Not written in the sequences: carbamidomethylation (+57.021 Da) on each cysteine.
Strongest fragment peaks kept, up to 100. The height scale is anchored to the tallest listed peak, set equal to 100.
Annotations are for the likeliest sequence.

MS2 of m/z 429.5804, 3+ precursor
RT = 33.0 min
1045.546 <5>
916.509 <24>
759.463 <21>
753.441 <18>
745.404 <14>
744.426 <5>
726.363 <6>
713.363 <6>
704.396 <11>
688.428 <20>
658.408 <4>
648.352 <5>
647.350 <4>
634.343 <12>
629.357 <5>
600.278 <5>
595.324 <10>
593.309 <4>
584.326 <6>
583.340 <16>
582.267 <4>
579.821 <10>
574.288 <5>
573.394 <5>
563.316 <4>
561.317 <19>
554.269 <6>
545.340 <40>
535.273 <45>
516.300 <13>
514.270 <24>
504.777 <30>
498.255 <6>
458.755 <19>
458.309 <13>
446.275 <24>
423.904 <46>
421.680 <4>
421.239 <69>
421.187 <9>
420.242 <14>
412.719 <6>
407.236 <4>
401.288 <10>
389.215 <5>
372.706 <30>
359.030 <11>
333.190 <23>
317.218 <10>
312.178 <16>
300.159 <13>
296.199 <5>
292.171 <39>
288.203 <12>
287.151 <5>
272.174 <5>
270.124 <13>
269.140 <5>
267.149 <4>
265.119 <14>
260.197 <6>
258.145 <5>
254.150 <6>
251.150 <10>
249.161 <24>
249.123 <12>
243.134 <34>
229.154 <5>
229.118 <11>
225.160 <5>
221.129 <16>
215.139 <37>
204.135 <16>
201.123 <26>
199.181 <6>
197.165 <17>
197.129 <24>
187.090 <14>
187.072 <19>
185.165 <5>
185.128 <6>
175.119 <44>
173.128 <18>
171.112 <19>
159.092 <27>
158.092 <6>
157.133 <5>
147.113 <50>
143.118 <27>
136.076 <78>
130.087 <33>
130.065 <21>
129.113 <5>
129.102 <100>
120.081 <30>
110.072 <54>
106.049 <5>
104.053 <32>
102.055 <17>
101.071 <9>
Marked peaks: y1 +K = 147.113, y2 +W = 333.190, y3 +L = 446.275, y4 +H = 583.340, y4^2+ = 292.171, y6 +GL = 753.441, y7 +Y = 916.509, y7^2+ = 458.755, y8 +E = 1045.546, y9^2+ +L = 579.821, b6 = 704.396, y1-18 = 129.102, y1-17 = 130.087, y8-18^2+ = 514.270, b2-17 = 225.160, b5-17 = 574.288, b5-18^2+ = 287.151, b7-17^2+ = 412.719, parent-17^3+ = 423.904, E immonium = 102.055, H immonium = 110.072, Y immonium = 136.076, W immonium = 159.092
Sequence: KLEYGLHLWK (almost certain, 99%)
Modifications: none | Chemical formula: C63H95N15O14 | Error: +0.8 ppm | Share of listed intensity explained: 37% | Bonds covered: 8 of 9 | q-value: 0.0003 | Neutral mass: 1285.719 Da | Residues the ladder does not order: G5-L6

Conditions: The sample under study is from Psylliodes chrysocephalus. The sample: material: whole body, adult females (pool of 4). Proteins were cut into peptides with trypsin. Instrument: Q Exactive, HCD.